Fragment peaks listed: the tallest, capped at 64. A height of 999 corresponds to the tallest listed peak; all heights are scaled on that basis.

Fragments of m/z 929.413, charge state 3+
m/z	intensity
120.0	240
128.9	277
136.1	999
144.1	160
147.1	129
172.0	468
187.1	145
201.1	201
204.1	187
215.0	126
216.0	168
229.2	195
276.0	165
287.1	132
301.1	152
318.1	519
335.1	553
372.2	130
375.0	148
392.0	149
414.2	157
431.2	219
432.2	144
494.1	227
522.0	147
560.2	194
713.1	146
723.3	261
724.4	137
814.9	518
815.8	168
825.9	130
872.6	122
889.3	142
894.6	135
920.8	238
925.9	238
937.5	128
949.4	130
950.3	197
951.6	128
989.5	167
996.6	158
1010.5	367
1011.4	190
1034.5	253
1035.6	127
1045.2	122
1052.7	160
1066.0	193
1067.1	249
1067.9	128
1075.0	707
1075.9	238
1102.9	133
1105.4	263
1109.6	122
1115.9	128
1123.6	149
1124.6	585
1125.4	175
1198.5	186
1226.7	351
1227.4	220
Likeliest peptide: NGYGFVEFEDYRDADDAVYELNGK
Confidence: secure
Also possible: none
Monoisotopic mass: 2785.2144 Da | Bond coverage: 14 of 23 | Protein: Serine-arginine protein 55 (B52, P26686) | Protein positions: 37-60 | Species: Drosophila melanogaster | Measured neutral mass: 2785.217 Da
Fragment annotation: 120.0 -> immonium F; 136.1 -> immonium Y; 144.1 -> a2; 147.1 -> y1; 172.0 -> b2; 204.1 -> y2; 216.0 -> y4 2+; 301.1 -> y3-NH3; 318.1 -> y3; 335.1 -> b3; 392.0 -> b4; 414.2 -> y4-NH3; 431.2 -> y4; 560.2 -> y5; 723.3 -> y6; 724.4 -> y6 M+1; 814.9 -> y14 2+; 872.6 -> y15 2+ or y22 3+; 1010.5 -> y17 2+; 1066.0 -> y18-H2O 2+; 1075.0 -> y18 2+; 1123.6 -> y10; 1124.6 -> y19 2+; 1198.5 -> y20 2+; 1226.7 -> y21 2+

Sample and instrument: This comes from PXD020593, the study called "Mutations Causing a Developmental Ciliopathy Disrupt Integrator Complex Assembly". Species in the dataset: Drosophila melanogaster and Homo sapiens. Protein digestion was performed with trypsin. Run on Orbitrap Fusion. Fragment m/z values are accurate only to about 0.5.